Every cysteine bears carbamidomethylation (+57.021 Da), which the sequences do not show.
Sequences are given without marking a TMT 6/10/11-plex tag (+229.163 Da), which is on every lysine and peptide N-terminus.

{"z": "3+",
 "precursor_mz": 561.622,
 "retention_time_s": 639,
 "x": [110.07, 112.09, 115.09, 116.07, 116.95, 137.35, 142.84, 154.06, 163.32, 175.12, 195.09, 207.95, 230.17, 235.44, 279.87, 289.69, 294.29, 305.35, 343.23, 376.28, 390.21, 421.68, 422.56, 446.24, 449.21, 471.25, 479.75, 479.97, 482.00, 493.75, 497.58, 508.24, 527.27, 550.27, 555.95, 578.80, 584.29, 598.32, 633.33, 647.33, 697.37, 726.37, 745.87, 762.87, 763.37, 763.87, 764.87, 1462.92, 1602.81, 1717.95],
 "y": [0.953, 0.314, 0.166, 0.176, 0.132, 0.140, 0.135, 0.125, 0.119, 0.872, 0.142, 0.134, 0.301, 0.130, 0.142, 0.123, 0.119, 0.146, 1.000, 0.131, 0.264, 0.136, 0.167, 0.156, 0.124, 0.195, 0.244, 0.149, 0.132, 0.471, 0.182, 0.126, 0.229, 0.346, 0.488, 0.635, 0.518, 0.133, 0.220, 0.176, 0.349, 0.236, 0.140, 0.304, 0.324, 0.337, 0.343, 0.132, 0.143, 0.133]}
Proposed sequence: DRNQNELGHSQR
Certainty: 0.90
Next best: none
Modifications: only the fixed ones; Explained intensity: 48%; Bonds covered: 5 of 11; Protein's organism: Mus musculus; Precursor neutral mass: 1681.844 Da; Residues whose order the peaks leave open: D1-E6, S10-Q11
Marked peaks:
* 110.07 = immonium H
* 112.09 = immonium R-NH3
* 175.12 = y1
* 195.09 = internal GH
* 230.17 = whole tag
* 390.21 = y3
* 493.75 = b6++
* 527.27 = y4
* 555.95 = precursor-NH3+++
* 578.80 = b8++
* 584.29 = y5
* 598.32 = b3-NH3
* 647.33 = b9++
* 697.37 = y6
* 726.37 = b4-NH3
* 745.87 = b11-H2O++

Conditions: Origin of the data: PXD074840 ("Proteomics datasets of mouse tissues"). Sample from Mus musculus. Recorded for this sample: strain: C57BL/6N; sex: male and female mixed in TMT set. Digestion was done with trypsin. Instrument: Orbitrap Exploris 240; fragmentation: HCD.